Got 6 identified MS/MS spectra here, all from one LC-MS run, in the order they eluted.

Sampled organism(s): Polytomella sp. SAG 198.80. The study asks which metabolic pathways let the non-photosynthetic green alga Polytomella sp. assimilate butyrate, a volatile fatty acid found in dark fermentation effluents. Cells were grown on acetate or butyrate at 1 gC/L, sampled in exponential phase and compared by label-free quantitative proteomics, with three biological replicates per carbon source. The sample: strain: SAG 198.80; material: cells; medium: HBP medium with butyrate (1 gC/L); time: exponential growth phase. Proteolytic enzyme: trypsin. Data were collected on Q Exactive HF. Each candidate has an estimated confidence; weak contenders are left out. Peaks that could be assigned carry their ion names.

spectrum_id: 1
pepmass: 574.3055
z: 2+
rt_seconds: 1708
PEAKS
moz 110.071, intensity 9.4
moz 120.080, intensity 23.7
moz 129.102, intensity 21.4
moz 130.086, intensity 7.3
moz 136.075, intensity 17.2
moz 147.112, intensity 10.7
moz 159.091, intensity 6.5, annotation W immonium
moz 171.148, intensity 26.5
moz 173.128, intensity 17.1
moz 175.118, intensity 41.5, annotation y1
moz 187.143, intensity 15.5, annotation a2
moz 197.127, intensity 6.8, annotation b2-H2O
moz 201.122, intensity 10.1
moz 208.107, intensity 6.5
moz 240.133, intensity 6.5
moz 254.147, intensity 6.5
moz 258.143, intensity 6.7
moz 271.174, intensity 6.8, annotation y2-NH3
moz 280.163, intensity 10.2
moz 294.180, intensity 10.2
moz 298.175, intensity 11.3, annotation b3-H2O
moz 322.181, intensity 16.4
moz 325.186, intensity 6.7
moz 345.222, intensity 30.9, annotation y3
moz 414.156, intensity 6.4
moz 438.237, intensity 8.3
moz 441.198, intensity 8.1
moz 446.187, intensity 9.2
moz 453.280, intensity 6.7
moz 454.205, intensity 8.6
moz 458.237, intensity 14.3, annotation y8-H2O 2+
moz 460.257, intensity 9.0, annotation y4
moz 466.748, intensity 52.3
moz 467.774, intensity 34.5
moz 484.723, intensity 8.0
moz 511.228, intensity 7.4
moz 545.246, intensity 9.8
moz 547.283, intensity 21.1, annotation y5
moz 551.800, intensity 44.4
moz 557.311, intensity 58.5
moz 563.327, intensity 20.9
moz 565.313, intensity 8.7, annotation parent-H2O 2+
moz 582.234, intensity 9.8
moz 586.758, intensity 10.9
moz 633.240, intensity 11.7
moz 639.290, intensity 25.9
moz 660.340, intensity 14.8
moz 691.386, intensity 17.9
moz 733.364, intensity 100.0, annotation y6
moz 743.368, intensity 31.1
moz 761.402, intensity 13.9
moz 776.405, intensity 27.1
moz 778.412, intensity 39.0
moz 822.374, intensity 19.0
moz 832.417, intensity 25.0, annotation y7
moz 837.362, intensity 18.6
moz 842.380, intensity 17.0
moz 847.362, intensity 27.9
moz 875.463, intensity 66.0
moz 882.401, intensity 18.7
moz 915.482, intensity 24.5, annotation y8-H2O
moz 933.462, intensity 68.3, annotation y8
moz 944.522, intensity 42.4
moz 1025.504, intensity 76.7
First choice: LTTVWSDGIR
Match probability: 0.99
Lower-ranked matches: nothing close
Chemical formula: C51H82N14O16
Theoretical neutral mass: 1146.6033 Da
Share of listed intensity explained: 28%

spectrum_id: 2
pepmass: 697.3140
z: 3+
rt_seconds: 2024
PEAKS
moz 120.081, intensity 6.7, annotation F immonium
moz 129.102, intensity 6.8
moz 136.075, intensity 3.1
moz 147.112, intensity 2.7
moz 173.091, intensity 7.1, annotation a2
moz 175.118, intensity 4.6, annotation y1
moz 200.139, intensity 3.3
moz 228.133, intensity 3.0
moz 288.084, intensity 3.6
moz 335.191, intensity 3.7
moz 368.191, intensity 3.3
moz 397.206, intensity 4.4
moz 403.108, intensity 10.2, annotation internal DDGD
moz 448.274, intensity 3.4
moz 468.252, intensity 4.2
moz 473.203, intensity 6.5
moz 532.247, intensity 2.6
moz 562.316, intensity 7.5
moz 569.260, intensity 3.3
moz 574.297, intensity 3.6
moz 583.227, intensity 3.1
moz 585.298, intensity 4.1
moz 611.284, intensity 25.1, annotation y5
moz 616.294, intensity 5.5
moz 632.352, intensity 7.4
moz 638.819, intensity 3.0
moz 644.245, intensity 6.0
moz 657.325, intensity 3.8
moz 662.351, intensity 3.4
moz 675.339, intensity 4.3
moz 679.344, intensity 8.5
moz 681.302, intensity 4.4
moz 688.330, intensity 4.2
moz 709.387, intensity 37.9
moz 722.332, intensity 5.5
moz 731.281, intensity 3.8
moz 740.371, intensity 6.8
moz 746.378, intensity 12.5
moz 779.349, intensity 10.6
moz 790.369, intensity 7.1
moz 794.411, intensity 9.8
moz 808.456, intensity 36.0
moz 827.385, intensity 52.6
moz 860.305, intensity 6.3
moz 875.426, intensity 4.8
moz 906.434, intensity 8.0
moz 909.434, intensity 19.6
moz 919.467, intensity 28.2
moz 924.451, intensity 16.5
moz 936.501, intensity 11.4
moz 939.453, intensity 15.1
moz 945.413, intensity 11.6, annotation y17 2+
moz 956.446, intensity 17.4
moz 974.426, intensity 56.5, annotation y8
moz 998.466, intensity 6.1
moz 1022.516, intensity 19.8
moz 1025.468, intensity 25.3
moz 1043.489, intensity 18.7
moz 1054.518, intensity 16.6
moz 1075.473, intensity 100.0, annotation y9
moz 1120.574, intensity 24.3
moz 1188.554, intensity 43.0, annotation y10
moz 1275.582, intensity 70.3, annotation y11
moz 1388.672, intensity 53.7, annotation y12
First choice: AEDDGDVLSLTFESPSHDR
Match probability: 0.90
Lower-ranked matches: nothing close
Chemical formula: C87H132N24O36
Theoretical neutral mass: 2088.9236 Da
Share of listed intensity explained: 42%

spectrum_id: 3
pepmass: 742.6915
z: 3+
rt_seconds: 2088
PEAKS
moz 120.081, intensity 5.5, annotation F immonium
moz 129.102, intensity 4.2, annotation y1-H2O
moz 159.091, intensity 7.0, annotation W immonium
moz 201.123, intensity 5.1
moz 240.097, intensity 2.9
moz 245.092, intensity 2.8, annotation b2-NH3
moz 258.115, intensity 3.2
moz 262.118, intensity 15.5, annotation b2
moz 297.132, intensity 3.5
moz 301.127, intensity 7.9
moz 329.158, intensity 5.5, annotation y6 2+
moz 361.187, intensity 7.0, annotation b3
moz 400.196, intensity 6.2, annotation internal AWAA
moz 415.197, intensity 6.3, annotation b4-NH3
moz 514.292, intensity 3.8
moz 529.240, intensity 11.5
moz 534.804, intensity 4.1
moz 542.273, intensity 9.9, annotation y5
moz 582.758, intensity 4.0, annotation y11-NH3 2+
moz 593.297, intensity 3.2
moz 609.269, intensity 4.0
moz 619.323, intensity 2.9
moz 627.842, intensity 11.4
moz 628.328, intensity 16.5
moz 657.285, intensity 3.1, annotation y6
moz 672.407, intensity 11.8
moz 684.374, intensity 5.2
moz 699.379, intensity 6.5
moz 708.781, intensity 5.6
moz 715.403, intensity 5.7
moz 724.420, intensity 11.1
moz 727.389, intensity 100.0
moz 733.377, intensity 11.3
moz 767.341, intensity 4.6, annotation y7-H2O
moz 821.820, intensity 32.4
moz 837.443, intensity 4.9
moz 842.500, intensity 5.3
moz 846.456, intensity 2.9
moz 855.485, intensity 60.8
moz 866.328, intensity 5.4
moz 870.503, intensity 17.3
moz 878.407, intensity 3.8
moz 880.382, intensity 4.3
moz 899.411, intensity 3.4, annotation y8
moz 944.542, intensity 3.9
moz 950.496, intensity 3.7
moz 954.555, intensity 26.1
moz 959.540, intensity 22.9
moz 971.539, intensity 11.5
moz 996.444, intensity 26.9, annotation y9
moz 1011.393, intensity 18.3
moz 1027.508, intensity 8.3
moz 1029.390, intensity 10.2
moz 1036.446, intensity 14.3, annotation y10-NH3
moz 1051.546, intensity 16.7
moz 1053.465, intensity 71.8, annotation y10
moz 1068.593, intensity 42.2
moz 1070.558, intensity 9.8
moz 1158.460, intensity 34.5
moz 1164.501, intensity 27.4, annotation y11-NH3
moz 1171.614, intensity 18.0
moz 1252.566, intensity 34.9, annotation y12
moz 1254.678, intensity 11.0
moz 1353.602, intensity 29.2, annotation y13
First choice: FNVAWAALTAQGPNQDSHGNK
Match probability: 0.90
Lower-ranked matches: nothing close
Chemical formula: C97H144N30O31
Theoretical neutral mass: 2225.0614 Da
Share of listed intensity explained: 32%

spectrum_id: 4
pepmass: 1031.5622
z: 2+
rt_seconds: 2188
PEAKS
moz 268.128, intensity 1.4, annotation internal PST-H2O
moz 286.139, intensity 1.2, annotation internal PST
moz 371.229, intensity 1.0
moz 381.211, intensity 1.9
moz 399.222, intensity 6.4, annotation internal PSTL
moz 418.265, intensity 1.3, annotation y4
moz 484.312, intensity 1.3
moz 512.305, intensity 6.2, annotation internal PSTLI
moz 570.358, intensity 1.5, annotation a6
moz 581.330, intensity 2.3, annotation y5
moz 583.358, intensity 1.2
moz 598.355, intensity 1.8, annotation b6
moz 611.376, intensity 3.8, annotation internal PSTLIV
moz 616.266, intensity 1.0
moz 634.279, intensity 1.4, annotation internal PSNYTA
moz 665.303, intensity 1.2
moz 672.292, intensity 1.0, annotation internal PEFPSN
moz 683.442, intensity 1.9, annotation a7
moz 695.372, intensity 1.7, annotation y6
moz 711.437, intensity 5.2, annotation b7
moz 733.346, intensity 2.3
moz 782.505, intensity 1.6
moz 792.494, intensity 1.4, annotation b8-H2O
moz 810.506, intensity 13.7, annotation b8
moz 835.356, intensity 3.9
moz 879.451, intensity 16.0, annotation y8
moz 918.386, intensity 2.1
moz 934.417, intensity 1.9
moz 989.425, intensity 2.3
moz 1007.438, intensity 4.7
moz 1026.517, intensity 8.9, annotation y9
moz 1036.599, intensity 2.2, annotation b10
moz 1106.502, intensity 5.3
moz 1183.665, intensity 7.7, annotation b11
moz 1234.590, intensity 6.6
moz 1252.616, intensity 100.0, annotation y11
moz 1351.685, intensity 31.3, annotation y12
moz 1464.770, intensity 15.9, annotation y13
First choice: KAPSTLIVPEFPSNYTAVK
Match probability: 0.90
Lower-ranked matches: nothing close
Chemical formula: C96H152N22O28
Theoretical neutral mass: 2061.1146 Da
Share of listed intensity explained: 86%

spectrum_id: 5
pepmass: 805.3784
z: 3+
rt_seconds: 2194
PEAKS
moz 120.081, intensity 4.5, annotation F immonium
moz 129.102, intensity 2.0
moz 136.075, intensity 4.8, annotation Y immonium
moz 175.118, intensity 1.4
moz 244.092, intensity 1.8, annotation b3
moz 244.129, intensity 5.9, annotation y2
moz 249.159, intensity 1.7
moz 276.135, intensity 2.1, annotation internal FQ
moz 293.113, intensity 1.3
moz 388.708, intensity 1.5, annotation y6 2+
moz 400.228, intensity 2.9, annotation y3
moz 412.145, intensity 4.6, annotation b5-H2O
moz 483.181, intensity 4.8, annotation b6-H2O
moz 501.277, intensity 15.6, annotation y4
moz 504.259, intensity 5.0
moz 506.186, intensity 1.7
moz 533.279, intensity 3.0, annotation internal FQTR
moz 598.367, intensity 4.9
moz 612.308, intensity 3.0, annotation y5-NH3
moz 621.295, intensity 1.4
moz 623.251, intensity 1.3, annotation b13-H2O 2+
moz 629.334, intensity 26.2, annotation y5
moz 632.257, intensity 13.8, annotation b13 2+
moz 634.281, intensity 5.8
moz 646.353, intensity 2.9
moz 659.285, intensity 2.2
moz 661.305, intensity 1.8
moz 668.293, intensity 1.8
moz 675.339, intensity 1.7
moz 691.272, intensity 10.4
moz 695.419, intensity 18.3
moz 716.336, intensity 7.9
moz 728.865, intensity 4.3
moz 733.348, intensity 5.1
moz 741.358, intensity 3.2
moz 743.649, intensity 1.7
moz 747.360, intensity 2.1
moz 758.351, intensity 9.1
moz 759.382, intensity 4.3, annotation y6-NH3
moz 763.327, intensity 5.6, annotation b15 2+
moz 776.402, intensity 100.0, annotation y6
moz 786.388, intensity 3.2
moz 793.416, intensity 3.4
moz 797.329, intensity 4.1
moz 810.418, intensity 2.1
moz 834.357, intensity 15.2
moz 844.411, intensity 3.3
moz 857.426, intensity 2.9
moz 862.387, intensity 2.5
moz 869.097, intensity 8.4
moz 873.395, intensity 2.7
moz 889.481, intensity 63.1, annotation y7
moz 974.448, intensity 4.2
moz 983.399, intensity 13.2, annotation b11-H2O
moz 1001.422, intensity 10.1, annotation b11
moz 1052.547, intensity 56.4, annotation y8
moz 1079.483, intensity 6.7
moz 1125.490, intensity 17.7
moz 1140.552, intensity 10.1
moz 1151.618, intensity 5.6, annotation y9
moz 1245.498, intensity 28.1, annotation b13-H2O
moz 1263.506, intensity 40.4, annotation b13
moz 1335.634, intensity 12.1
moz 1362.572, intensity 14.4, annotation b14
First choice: EGGGEAEKGGEFDVYIFQTRPQ
Match probability: 0.90
Lower-ranked matches: nothing close
Chemical formula: C106H156N28O37
Theoretical neutral mass: 2413.1186 Da
Share of listed intensity explained: 69%

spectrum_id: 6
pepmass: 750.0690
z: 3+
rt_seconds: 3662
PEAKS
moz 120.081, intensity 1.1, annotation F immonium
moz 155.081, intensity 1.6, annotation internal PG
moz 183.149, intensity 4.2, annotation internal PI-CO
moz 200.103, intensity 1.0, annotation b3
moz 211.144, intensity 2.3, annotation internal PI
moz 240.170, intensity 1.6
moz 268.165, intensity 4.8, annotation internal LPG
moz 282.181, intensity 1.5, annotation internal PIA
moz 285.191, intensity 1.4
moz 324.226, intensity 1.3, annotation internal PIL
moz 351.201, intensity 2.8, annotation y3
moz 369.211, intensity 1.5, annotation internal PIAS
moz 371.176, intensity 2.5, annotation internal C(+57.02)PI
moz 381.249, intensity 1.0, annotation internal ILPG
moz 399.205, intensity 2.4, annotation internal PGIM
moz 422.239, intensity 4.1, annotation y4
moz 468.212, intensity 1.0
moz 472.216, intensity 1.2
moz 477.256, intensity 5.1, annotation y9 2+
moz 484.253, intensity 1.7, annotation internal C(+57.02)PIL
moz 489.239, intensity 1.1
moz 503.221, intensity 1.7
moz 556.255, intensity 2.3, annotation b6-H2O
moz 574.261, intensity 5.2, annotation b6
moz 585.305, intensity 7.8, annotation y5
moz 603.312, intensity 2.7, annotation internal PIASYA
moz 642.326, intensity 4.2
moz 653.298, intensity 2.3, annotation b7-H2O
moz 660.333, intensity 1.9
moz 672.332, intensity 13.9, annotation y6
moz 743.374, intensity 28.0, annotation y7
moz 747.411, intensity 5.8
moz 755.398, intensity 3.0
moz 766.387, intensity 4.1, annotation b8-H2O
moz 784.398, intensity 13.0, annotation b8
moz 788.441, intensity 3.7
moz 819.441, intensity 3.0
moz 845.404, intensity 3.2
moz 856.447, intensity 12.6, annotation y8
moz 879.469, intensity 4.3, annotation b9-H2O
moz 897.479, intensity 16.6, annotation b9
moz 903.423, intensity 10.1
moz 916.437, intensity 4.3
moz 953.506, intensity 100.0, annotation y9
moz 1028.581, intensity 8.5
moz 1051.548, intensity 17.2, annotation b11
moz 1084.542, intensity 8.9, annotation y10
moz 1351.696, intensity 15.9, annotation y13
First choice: AAGITC(+57.02)PILPGIMPIASYAGFK
Match probability: 0.99
Lower-ranked matches: nothing close
Chemical formula: C104H166N24O27S2
Theoretical neutral mass: 2247.1796 Da
Share of listed intensity explained: 84%